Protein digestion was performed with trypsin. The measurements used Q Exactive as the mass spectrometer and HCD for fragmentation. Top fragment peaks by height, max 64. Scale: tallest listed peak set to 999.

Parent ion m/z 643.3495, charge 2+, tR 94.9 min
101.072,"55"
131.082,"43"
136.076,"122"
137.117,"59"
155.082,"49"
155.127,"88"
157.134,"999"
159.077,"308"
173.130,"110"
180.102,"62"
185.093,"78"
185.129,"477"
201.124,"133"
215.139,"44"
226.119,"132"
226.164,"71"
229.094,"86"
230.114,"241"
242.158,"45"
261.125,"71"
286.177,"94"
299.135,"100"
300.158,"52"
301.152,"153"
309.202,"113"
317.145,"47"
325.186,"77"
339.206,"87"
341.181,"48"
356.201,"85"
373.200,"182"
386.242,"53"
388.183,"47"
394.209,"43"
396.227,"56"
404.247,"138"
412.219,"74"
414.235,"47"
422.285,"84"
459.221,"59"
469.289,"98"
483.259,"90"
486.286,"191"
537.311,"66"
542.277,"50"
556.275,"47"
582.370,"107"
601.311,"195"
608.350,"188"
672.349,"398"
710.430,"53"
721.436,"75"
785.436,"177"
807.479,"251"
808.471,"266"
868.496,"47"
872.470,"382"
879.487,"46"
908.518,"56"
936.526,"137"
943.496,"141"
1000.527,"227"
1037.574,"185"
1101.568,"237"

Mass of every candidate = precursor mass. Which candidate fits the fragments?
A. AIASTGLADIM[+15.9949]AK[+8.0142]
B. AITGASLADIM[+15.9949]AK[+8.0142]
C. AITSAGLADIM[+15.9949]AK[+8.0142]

Which one? B, AITGASLADIM[+15.9949]AK[+8.0142]. Matching b and y ions: 10 for A, 14 for B and 11 for C.

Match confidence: very strong
Peak labels:
155.127 → y1
226.164 → y2
373.200 → y3
486.286 → y4
601.311 → y5
672.349 → y6
785.436 → y7
872.470 → y8
943.496 → y9
1000.527 → y10
1101.568 → y11
185.129 → b2
286.177 → b3
414.235 → b5
137.117 → y1-H2O
309.202 → y3-CH4SO
422.285 → y4-CH4SO
537.311 → y5-CH4SO
608.350 → y6-CH4SO
721.436 → y7-CH4SO
808.471 → y8-CH4SO
936.526 → y10-CH4SO
1037.574 → y11-CH4SO
325.186 → b4-H2O
396.227 → b5-H2O
483.259 → b6-H2O
157.134 → a2
386.242 → a5
131.082 → int TG-CO
159.077 → int TG
173.130 → int SL-CO
201.124 → int SL
215.139 → int IT
230.114 → int TGA
261.125 → int IM[+15.9949]
300.158 → int LAD
317.145 → int TGAS